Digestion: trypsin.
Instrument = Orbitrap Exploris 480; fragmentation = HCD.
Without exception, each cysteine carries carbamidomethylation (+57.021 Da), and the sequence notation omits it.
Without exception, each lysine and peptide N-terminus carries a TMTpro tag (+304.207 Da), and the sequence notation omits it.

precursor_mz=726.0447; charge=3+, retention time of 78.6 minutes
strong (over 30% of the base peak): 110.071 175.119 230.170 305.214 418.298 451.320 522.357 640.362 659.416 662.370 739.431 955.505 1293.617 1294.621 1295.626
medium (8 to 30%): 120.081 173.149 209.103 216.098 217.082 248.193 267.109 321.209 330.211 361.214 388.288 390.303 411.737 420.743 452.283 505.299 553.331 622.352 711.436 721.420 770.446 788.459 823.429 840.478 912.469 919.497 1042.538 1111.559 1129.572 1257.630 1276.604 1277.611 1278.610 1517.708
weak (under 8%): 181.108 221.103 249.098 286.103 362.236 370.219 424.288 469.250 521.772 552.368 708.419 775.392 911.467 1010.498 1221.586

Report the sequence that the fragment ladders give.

Precursor m/z 726.0447 at 3+ works out to 2175.112 Da neutral mass.

y-ion ladder, read starting at the C-terminus, from H2O plus a proton (19.018):
y1 451.320: +432.302 = K(+304.21)
y2 522.357: +71.037 = A
y3 659.416: +137.059 = H
y4 788.459: +129.043 = E
y5 919.497: +131.038 = M
MH+ exceeds the last y ion by 1256.62, corresponding to unidentified residues

b series (read from the N-terminus; start 1.007, a proton):
b1 452.283: +451.276 = F with the terminal +304.21
b2 553.331: +101.048 = T
b3 640.362: +87.031 = S
b4 739.431: +99.069 = V
b5 840.478: +101.047 = T
b6 955.505: +115.027 = D
b7 1042.538: +87.033 = S
b8 1129.572: +87.034 = S
b9 1257.630: +128.058 = Q
b11 1517.708: +260.078 = possibly E + M (order not shown)
Last b ion to whole peptide (MH+, less water): 640.40 = unidentified residues

Peptide match FTSVTDSSQMEHAK; calc. mass 2175.113 Da.

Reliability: 0.99
Peak annotations: 110.071 imm(H); 120.081 imm(F); 181.108 internal-HA-CO; 209.103 internal-HA; 216.098 internal-SQ; 217.082 internal-TD; 249.098 internal-EH-H2O; 267.109 internal-EH; 305.214 tag ion; 330.211 y3^2; 424.288 a1; 451.320 y1; 452.283 b1; 522.357 y2; 553.331 b2; 622.352 b3-H2O; 640.362 b3; 659.416 y3; 711.436 a4; 721.420 b4-H2O; 739.431 b4; 770.446 y4-H2O; 788.459 y4; 840.478 b5; 919.497 y5; 955.505 b6; 1042.538 b7; 1111.559 b8-H2O; 1129.572 b8; 1257.630 b9; 1517.708 b11